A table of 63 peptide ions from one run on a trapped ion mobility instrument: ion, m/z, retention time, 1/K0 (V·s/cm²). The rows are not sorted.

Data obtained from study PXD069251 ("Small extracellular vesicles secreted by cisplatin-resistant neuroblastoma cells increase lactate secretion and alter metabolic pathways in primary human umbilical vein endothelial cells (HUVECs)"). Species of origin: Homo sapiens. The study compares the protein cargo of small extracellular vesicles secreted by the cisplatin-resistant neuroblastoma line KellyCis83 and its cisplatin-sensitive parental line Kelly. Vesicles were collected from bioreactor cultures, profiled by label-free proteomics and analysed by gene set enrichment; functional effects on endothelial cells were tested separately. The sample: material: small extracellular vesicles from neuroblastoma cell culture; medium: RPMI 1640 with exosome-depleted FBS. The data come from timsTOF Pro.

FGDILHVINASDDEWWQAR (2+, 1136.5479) RT 49.9 min; 1/K0 = 1.245
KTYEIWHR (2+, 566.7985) RT 14.2 min; 1/K0 = 0.885
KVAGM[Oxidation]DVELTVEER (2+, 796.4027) RT 20.7 min; 1/K0 = 1.037
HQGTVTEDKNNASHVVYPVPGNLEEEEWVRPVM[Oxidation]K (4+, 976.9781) RT 31.2 min; 1/K0 = 1.165
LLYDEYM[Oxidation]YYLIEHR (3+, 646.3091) RT 40.7 min; 1/K0 = 0.887
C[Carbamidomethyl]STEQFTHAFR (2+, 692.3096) RT 19.7 min; 1/K0 = 0.994
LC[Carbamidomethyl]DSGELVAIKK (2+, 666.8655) RT 19.9 min; 1/K0 = 0.983
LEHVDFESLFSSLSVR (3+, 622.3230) RT 52.2 min; 1/K0 = 0.844
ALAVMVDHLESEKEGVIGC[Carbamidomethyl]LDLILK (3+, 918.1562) RT 52.5 min; 1/K0 = 1.058
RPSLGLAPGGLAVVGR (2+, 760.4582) RT 32.3 min; 1/K0 = 1.047
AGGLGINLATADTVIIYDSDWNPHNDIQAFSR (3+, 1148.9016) RT 54.0 min; 1/K0 = 1.113
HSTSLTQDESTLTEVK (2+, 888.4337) RT 21.7 min; 1/K0 = 1.107
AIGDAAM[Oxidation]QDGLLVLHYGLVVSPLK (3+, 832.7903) RT 52.4 min; 1/K0 = 1.082
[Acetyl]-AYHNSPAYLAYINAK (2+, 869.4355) RT 31.9 min; 1/K0 = 1.150
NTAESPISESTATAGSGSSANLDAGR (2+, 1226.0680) RT 23.6 min; 1/K0 = 1.219
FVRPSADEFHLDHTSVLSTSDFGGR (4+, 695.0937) RT 34.0 min; 1/K0 = 0.909
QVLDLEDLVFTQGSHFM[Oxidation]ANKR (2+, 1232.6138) RT 43.4 min; 1/K0 = 1.369
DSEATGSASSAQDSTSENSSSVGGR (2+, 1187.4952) RT 11.9 min; 1/K0 = 1.178
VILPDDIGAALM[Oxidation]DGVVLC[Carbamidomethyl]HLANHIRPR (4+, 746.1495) RT 50.4 min; 1/K0 = 0.976
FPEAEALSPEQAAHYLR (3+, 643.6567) RT 36.3 min; 1/K0 = 0.925
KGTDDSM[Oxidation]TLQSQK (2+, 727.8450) RT 7.9 min; 1/K0 = 0.987
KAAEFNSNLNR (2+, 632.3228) RT 11.5 min; 1/K0 = 0.937
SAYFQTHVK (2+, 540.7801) RT 13.0 min; 1/K0 = 0.885
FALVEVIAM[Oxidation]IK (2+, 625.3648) RT 51.8 min; 1/K0 = 0.959
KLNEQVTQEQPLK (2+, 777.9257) RT 15.8 min; 1/K0 = 1.030
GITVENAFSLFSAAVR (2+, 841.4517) RT 56.2 min; 1/K0 = 1.075
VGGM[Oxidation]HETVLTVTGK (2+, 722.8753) RT 16.4 min; 1/K0 = 0.987
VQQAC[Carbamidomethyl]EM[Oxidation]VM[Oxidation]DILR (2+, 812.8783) RT 29.8 min; 1/K0 = 1.052
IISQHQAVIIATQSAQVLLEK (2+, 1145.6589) RT 44.4 min; 1/K0 = 1.361
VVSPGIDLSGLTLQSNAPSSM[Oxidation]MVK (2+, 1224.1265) RT 45.0 min; 1/K0 = 1.299
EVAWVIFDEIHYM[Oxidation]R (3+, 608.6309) RT 45.9 min; 1/K0 = 0.892
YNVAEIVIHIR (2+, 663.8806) RT 37.7 min; 1/K0 = 1.016
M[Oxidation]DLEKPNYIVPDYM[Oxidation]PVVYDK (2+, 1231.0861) RT 35.9 min; 1/K0 = 1.262
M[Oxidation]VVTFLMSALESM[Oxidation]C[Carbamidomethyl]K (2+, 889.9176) RT 49.6 min; 1/K0 = 1.177
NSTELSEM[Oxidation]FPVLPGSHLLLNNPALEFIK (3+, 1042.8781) RT 57.2 min; 1/K0 = 1.092
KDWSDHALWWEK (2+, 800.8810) RT 30.5 min; 1/K0 = 1.035
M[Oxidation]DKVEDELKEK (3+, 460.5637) RT 10.8 min; 1/K0 = 0.768
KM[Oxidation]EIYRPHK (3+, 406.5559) RT 8.9 min; 1/K0 = 0.748
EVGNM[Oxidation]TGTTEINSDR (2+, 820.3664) RT 13.5 min; 1/K0 = 1.019
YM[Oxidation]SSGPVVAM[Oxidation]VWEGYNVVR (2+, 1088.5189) RT 42.3 min; 1/K0 = 1.204
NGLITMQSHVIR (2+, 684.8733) RT 24.2 min; 1/K0 = 0.992
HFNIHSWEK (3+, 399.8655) RT 16.3 min; 1/K0 = 0.731
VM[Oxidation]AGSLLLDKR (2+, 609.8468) RT 20.6 min; 1/K0 = 0.943
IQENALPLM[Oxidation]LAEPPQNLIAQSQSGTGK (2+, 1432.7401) RT 46.4 min; 1/K0 = 1.369
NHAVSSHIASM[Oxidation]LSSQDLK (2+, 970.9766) RT 18.1 min; 1/K0 = 1.181
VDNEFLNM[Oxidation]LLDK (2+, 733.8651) RT 46.0 min; 1/K0 = 1.004
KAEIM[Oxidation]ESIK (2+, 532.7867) RT 10.6 min; 1/K0 = 0.843
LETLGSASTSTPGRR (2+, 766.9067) RT 14.1 min; 1/K0 = 1.090
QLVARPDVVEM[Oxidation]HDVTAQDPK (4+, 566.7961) RT 20.7 min; 1/K0 = 0.898
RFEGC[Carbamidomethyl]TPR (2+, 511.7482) RT 9.4 min; 1/K0 = 0.860
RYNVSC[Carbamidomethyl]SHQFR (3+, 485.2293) RT 10.2 min; 1/K0 = 0.779
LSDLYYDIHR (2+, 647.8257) RT 25.1 min; 1/K0 = 0.958
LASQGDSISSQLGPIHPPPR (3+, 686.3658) RT 27.7 min; 1/K0 = 0.941
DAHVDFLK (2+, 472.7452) RT 21.7 min; 1/K0 = 0.839
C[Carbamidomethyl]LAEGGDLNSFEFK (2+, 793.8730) RT 36.1 min; 1/K0 = 1.033
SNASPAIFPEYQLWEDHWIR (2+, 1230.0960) RT 50.2 min; 1/K0 = 1.293
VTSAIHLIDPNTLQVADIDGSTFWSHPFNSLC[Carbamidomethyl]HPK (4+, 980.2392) RT 50.6 min; 1/K0 = 1.128
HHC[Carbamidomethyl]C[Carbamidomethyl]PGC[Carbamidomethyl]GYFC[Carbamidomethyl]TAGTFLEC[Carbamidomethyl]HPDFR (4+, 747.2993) RT 34.8 min; 1/K0 = 0.941
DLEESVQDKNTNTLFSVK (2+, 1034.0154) RT 32.7 min; 1/K0 = 1.200
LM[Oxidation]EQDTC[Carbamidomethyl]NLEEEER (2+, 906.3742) RT 18.1 min; 1/K0 = 1.084
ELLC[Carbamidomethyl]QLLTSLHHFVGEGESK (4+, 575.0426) RT 52.7 min; 1/K0 = 0.880
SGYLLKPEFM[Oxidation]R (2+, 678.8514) RT 25.6 min; 1/K0 = 0.981
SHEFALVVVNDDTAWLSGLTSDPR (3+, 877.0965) RT 52.7 min; 1/K0 = 0.975